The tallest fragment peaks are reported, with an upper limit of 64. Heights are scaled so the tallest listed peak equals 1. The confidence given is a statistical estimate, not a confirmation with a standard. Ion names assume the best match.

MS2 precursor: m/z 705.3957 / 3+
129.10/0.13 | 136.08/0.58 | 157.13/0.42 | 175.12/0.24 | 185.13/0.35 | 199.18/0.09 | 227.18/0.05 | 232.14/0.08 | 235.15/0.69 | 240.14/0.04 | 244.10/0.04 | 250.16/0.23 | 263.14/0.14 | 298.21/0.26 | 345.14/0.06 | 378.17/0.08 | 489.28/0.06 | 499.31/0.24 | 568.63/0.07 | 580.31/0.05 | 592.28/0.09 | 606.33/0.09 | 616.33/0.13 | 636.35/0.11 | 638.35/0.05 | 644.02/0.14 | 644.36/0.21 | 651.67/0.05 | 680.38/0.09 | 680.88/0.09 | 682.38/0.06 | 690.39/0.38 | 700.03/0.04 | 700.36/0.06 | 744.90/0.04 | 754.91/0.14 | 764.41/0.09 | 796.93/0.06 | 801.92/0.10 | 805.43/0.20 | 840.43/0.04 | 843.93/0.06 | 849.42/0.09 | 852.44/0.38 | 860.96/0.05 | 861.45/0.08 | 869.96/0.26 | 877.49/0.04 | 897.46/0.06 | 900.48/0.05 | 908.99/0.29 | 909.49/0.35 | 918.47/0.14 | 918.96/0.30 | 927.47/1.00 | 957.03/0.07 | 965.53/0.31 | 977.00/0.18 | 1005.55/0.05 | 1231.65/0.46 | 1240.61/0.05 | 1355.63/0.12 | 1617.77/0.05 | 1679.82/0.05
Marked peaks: y1 (175.12), y2 (232.14), y4 (489.28), y5 (636.35), y6 (764.41), y7 (877.49), y9 (1005.55), y11 (1231.65), y11^2 (616.33), y12^2 (680.38), y13^2 (744.90), y14^2 (801.92), y15^2 (852.44), y16^2 (908.99), y16^3 (606.33), y17^2 (965.53), y17^3 (644.02), b2 (185.13), b3 (298.21), y15-17^2 (843.93), y16-17^2 (900.48), a2 (157.13), int TNE (345.14), y17^3 13C (644.36), y12^2 13C (680.88), y16^2 13C (909.49)
What it could be:
1) AILLTNEKPEGALQFKEGR	secure
Modified residues: none; Explained intensity: 43%; Protein: Uncharacterized conserved protein, DUF169 family (SAMN02745219_02339, A0A1M6IIP1); Protein positions: 17-35; Order taken from the database: A1-I2, P9-E10, G11-A12, K16-E17

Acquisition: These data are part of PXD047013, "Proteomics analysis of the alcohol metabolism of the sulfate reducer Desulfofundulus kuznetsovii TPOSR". The sample is from Desulfofundulus sp. TPOSR. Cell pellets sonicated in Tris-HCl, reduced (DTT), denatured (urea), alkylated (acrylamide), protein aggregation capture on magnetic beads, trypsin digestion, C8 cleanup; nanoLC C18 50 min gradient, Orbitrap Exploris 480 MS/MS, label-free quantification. Sample details: strain: TPOSR (DSM 110707); genome: GCF_011393055.1; material: cells; treatment: lactate (20 mM) as electron donor; time: mid-exponential phase. The proteins had been digested by trypsin. Mass spectrometer Orbitrap Exploris 480, fragmentation HCD.